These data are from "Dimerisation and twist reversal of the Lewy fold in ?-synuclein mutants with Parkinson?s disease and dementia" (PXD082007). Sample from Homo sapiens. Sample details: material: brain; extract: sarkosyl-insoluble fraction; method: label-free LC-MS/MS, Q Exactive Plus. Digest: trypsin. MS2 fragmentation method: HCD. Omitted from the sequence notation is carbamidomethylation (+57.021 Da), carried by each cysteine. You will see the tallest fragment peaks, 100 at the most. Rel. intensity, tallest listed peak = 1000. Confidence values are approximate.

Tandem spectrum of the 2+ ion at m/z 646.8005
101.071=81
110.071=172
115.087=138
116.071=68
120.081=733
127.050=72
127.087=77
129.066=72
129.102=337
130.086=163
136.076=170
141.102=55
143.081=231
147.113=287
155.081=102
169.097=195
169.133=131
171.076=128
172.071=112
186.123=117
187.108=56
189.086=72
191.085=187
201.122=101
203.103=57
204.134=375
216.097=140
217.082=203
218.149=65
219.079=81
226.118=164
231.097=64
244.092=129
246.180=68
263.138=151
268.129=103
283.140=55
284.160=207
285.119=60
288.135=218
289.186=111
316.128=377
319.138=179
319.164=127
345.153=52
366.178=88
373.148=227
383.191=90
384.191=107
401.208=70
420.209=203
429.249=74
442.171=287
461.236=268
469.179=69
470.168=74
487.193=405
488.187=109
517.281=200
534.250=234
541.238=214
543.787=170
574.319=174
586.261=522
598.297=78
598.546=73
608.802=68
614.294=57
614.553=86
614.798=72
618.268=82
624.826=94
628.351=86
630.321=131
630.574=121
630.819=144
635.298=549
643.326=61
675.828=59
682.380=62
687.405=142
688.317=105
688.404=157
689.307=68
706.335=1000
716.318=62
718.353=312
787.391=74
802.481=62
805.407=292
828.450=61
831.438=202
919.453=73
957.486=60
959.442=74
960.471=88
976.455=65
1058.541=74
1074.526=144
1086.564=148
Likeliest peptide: SMNELSNPCLK
Posterior probability: 0.90
Molecular formula: C52H89N15O19S2
Bonds covered: 6 of 10
Protein: Adhesion G protein-coupled receptor B3 (ADGRB3, O60242)
Protein's organism: Homo sapiens
Precursor neutral mass: 1291.586 Da
Termini: one end was not made by the enzyme
Residues whose order the peaks leave open: S1-M2, S6-N7, P8-L10
Ions assigned: y1-H2O 129.102; y1-NH3 130.086; y1 147.113; a2 191.085; b2 219.079; y4 517.281; y5-NH3 614.294; y6 718.353; y7 831.438; y8 960.471; y9 1074.526